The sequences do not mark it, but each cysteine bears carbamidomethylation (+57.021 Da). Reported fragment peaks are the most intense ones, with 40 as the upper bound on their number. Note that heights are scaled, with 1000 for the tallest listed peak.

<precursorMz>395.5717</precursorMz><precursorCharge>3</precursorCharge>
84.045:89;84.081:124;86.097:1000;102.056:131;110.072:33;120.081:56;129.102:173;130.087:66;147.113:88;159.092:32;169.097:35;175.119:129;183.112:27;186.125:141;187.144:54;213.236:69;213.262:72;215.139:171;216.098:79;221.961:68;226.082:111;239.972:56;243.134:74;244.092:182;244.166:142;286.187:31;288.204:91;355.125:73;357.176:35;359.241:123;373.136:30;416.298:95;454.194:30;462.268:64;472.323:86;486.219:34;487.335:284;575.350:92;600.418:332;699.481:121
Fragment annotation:
- Imm-E-H2O, 84.045
- Imm-K-NH3, 84.081
- Imm-L/I, 86.097
- Imm-E, 102.056
- y1-H2O, 129.102
- y1-NH3, 130.087
- y1, 147.113
- a2, 215.139
- int(EN-CO), 216.098
- int(EN-H2O), 226.082
- b2, 243.134
- int(EN), 244.092
- y2-NH3, 286.187
- int(ENE-H2O), 355.125
- b3, 357.176
- int(ENE), 373.136
- y3, 416.298
- b4, 486.219
- y4, 487.335
- y5, 600.418
- y6, 699.481
Best hit: LENEVLAIRK
Probability: 99%
Modified residues: none | Explained intensity: 70% | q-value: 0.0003 | Species: Dreissena polymorpha | Stretches of unproven order: L1-E2, I8-R9

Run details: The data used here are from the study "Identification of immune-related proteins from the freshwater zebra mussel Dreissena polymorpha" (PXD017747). The biological source of the sample is Dreissena polymorpha. Peptides were produced with trypsin as the protease. Spectrometer: Q Exactive HF.